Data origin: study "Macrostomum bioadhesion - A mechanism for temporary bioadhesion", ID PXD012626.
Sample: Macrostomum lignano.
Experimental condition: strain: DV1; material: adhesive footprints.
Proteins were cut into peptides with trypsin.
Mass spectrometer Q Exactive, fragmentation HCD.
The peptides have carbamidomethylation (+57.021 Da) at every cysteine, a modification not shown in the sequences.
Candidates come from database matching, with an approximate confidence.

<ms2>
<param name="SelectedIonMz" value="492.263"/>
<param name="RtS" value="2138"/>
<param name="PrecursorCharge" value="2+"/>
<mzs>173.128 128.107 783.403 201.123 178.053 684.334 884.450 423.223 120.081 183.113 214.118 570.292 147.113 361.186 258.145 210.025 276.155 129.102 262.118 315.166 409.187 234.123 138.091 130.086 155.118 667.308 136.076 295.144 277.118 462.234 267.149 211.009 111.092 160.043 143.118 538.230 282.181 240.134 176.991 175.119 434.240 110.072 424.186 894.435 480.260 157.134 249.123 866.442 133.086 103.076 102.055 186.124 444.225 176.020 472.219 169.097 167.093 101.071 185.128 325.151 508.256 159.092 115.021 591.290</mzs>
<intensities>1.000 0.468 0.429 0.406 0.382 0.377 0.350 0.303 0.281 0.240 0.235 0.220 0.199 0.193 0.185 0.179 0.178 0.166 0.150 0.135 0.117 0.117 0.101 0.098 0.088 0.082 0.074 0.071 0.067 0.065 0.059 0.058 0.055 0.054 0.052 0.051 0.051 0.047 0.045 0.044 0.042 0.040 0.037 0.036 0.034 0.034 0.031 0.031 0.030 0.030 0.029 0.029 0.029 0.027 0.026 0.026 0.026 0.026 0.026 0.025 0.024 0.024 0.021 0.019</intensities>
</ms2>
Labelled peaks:
y1 +K	147.113
y2 +E	276.155
y3 +F	423.223
y4 +F	570.292
y5 +N	684.334
y6 +V	783.403
y7 +T	884.450
b2 +VT	201.123
y1-H2O	129.102
y1-NH3	130.086
y2-H2O	258.145
y5-NH3	667.308
y7-H2O	866.442
b2-H2O	183.113
b3-H2O	282.181
a2	173.128
int. VN-CO	186.124
int. VN	214.118
int. NF-CO	234.123
int. FE-CO	249.123
int. NF	262.118
int. FF-CO	267.149
int. FE	277.118
int. FF	295.144
int. TVN	315.166
int. VNF	361.186
int. NFF	409.187
int. FFE	424.186
int. TVNF	462.234
int. VNFF	508.256
int. NFFE	538.230
imm E	102.055
imm F	120.081
Suggested sequence: VTVNFFEK (confidence 0.99)
Modifications: none; Elemental formula: C47H70N10O13; Theoretical neutral mass: 982.5124 Da; Explained intensity: 73%; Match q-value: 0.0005; Neutral mass: 982.511 Da; Order not shown by the fragments: none